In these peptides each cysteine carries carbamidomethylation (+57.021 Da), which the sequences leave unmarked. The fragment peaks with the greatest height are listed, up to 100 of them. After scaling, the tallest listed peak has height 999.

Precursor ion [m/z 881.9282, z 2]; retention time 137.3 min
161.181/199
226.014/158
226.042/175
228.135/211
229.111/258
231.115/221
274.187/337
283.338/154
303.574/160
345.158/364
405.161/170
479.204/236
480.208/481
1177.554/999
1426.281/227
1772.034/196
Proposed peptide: VMNLQPSEAEAGFDVR (confidence 0.85)
Theoretical neutral mass: 1761.8356 Da | Share of listed intensity explained: 47% | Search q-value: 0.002 | Measured neutral mass: 1761.842 Da | Termini: one end was not made by the enzyme | Order taken from the database: V1-M2, L4-Q5, P6-D14, V15-R16
Peak identities:
int(NL): 228.135
b2: 231.115
y2: 274.187
b3: 345.158
y11: 1177.554

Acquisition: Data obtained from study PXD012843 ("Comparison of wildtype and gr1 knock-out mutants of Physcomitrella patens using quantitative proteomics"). The sample analysed here came from Physcomitrium patens. The study asks how loss of the plastid/mitochondrial glutathione reductase GR1 affects the moss proteome and redox balance. Wild-type background (redox sensor line) and gr1 knockout protonema were metabolically labelled with 15N and mixed, under low light or after 1 h of high light, with one label swap per light condition. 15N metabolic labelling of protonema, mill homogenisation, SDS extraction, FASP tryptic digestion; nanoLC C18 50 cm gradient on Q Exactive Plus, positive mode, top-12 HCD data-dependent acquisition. Sample details: material: protonema; treatment: high light; time: 1 h; mixed genotypes: wild type background (plastid roGFP2 sensor line) and gr1 knockout. The proteins underwent trypsin digestion. Fragmented by HCD.